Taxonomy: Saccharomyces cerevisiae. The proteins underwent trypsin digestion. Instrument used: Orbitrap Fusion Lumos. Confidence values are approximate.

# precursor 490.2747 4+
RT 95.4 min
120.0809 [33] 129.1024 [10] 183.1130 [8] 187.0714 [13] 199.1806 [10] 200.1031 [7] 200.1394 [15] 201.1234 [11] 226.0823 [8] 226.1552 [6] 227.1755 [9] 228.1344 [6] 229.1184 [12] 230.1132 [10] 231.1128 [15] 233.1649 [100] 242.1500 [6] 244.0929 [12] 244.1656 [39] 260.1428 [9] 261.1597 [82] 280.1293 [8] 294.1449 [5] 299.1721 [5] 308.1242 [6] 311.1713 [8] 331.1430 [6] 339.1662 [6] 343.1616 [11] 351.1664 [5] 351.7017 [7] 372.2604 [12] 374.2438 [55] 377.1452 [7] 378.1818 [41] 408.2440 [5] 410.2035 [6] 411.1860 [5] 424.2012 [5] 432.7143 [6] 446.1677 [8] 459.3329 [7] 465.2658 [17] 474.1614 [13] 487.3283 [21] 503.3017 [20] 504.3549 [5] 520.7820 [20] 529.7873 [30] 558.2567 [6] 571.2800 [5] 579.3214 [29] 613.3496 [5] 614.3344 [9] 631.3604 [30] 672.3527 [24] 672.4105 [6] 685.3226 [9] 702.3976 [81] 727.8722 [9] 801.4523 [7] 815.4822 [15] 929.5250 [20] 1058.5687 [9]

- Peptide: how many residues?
  The peptide has 17 residues.

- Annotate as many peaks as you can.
  244.1656 → y2
372.2604 → y3
503.3017 → y4
631.3604 → y5
702.3976 → y6
351.7017 → y6++
815.4822 → y7
408.2440 → y7++
929.5250 → y8
465.2658 → y8++
1058.5687 → y9
529.7873 → y9++
579.3214 → y10++
672.3527 → y12++
261.1597 → b2
374.2438 → b3
487.3283 → b4
672.4105 → b6
801.4523 → b7
129.1024 → y1-H2O
226.1552 → y2-H2O
614.3344 → y5-NH3
520.7820 → y9-H2O++
727.8722 → y13-NH3++
233.1649 → a2
459.3329 → a4
187.0714 → GE internal
199.1806 → LI-CO internal
200.1031 → AQ internal
200.1394 → NI-CO internal
201.1234 → EV-CO internal
226.0823 → EN-H2O internal
227.1755 → LI internal
228.1344 → NI internal
229.1184 → EV internal
242.1500 → LQ internal
244.0929 → EN internal
260.1428 → MK internal
299.1721 → LQG internal
331.1430 → AQM internal
343.1616 → VEN internal
120.0809 → F immonium

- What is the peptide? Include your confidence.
  - FLILQGEVENIAQMKPK: firm

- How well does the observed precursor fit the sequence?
  From the calculated m/z, 490.2749, an error of -0.5 ppm follows.

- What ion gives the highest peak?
  The ion at m/z 233.1649 is a2, corresponding to the first 2 residues (FL), charge 1+, minus CO.

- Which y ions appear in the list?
  y2, y3, y4, y5, y6, y7, y8, y9, y10 and y12.